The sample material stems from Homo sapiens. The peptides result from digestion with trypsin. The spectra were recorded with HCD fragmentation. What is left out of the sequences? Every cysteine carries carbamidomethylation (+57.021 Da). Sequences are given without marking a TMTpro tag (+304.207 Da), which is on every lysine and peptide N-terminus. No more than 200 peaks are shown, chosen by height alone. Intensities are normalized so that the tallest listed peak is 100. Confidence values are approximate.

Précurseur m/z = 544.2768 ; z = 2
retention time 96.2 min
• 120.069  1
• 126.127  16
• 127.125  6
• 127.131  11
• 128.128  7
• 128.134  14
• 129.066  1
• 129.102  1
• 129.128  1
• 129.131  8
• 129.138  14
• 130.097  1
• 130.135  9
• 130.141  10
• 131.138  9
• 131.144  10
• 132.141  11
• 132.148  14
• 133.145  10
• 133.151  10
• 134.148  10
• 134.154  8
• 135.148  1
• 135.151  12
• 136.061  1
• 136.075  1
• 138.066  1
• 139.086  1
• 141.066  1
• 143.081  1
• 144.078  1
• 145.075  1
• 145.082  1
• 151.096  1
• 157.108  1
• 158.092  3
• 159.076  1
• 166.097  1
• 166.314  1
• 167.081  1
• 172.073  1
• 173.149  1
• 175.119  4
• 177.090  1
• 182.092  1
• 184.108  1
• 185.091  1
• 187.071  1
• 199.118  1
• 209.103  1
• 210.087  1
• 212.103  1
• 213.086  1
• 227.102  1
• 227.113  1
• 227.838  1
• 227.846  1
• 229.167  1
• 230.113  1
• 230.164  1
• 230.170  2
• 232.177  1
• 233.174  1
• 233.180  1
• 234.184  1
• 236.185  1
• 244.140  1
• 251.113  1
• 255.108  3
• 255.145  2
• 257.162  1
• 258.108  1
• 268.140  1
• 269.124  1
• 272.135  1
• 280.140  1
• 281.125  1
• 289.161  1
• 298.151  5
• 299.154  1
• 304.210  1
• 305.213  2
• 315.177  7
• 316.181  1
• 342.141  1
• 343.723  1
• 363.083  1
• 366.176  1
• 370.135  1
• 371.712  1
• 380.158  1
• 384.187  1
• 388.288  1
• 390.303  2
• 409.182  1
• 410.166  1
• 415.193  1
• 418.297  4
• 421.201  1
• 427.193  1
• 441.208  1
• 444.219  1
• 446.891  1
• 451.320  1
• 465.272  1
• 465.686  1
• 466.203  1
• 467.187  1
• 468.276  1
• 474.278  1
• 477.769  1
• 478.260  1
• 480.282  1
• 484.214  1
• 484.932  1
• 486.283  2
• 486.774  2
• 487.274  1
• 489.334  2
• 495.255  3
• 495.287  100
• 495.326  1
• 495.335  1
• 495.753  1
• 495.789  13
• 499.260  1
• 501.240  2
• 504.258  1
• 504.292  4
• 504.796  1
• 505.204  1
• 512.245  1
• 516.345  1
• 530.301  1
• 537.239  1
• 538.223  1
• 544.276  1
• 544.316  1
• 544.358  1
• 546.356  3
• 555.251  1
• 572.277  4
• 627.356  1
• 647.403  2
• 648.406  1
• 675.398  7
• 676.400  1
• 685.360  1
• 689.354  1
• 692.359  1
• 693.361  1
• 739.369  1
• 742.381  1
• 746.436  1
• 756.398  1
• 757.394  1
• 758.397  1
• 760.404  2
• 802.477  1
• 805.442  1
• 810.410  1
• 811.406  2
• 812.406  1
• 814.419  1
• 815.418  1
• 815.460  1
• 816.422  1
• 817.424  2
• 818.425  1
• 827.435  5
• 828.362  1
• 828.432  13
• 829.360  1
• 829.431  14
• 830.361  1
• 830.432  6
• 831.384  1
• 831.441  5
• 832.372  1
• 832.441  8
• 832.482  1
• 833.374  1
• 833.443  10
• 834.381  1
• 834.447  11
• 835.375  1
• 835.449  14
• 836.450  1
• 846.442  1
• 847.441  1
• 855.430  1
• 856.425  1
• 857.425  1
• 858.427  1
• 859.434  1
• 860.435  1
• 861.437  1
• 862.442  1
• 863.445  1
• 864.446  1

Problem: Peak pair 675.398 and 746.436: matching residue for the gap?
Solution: The gap comes to 71.038. The residue that fits is alanine (A), residue mass 71.037.

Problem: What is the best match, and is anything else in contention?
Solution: IAGEAS(+79.97)R (confident)

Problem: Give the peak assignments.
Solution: 126.13 = reporter, 127.13 = reporter, 127.13 = reporter, 128.13 = reporter, 128.13 = reporter, 129.07 = int AG, 129.13 = reporter, 129.13 = reporter, 129.14 = reporter, 130.14 = reporter, 130.14 = reporter, 131.14 = reporter, 131.14 = reporter, 132.14 = reporter, 132.15 = reporter, 133.15 = reporter, 133.15 = reporter, 134.15 = reporter, 134.15 = reporter, 135.15 = reporter, 135.15 = reporter, 157.11 = y1-H2O, 158.09 = y1-NH3, 159.08 = int GE-CO, 175.12 = y1, 187.07 = int GE, 244.14 = y2-H3PO4, 258.11 = int AGE, 305.21 = cleaved tag, 315.18 = y3-H3PO4, 316.18 = y3-H3PO4 isotope, 390.30 = a1, 418.30 = b1, 444.22 = y4-H3PO4, 489.33 = b2, 495.29 = parent-H3PO4++, 501.24 = y5-H3PO4, 544.28 = parent++, 546.36 = b3, 572.28 = y6-H3PO4, 647.40 = a4, 648.41 = a4 isotope, 675.40 = b4, 676.40 = b4 isotope, 746.44 = b5, 815.46 = b6-H3PO4

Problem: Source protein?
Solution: Histone H2B type 1-D (H2BC5, P58876), residues 74 to 80 (other genes whose proteins hold it: 13).